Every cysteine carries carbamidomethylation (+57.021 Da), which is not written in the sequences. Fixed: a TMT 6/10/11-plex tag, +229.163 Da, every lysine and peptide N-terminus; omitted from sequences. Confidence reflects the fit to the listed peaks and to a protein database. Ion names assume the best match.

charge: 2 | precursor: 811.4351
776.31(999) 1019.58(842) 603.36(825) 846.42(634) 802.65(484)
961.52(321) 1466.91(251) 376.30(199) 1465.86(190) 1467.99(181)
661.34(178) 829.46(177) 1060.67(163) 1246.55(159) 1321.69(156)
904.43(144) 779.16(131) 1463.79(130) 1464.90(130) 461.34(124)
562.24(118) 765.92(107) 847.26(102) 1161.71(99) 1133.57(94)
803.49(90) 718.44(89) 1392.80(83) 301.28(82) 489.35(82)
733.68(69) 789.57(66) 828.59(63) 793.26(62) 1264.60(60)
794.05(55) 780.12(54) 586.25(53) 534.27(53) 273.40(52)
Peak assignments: y1 at 376.30 | y2 at 489.35 | y3 at 603.36 | y4 at 718.44 | y5 at 846.42 | y6 at 961.52 | y7 at 1060.67 | y8 at 1161.71 | y9 at 1321.69 | b1 at 301.28 | b2 at 461.34 | b3 at 562.24 | b4 at 661.34 | b5 at 776.31 | b6 at 904.43 | b7 at 1019.58 | b8 at 1133.57 | b9 at 1246.55 | y3-NH3 at 586.25 | y5-H2O at 828.59 | y5-NH3 at 829.46 | a1 at 273.40 | a3 at 534.27 | p-H2O²⁺ at 802.65 | y5 isotope at 847.26
Putative peptide: ACTVDQDNLK - 0.99
Mods: only the fixed ones
Molecular formula: C62[13C]8H118N16[15N]2O23S
Explained intensity: 79%
Backbone bonds with an ion: 9 of 9
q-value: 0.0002
Species: Paratrimastix pyriformis
Neutral mass: 1620.856 Da
Order taken from the database: none

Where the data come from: The biological material was derived from Paratrimastix pyriformis. Experimental condition: material: cells; tmt channels: differential centrifugation subcellular fractions (LOPIT). The digest was prepared with trypsin. Instrument and fragmentation method: Orbitrap Fusion, CID. Low-resolution MS/MS; allow 0.5 m/z on fragment masses.